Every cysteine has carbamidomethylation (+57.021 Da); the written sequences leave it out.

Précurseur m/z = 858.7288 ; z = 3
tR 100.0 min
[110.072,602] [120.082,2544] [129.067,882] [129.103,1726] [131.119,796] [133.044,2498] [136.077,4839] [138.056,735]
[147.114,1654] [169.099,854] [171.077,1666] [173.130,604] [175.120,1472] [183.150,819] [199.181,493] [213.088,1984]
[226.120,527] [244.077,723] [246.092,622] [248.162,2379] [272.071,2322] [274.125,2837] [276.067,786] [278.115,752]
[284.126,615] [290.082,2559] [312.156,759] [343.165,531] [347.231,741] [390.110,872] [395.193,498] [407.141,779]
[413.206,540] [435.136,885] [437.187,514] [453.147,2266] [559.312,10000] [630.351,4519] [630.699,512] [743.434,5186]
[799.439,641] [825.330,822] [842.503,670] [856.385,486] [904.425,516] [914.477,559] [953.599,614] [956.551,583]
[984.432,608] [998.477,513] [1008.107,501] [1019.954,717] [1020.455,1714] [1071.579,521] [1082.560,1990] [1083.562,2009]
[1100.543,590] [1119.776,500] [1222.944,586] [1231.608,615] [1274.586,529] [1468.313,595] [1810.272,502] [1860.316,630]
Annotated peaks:
y(1) +K 147.114
y(2) +T 248.162
y(3) +V 347.231
y(5) +PN(deam) 559.312
y(6) +A 630.351
y(7) +L 743.434
y(8) +V 842.503
y(9) +N 956.551
y(10) +D 1071.579
y(11) +C 1231.608
b(2) +EC 290.082
b(3) +Y 453.147
y(1)-H2O 129.103
b(2)-H2O 272.071
b(3)-H2O 435.136
b(6)-H2O 825.330
internal AP 169.099
internal PN(deam) 213.088
internal LC 274.125
internal CD 276.067
internal YN 278.115
internal APN(deam) 284.126
internal PN(deam)V 312.156
internal LND 343.165
internal CDN 390.110
internal PN(deam)VT 413.206
imm. C(cam) 133.044
imm. Y 136.077
Ranking: {"ECYYNLNDASLCDNVLAPN(deam)VTK": "99%"}
Mods: deamidation on N19 | Elemental formula: C109H168N28O40S2 | Theoretical neutral mass: 2573.1414 Da | Error: +9.0 ppm | Share of listed intensity explained: 65% | Backbone bonds with an ion: 12 of 21 | Order taken from the database: E1-C2, Y4-L11, P18-N19

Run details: Sample species: Homo sapiens. The sample: material: cell-derived extracellular matrix. The sample was digested using trypsin. The fragments were produced by HCD.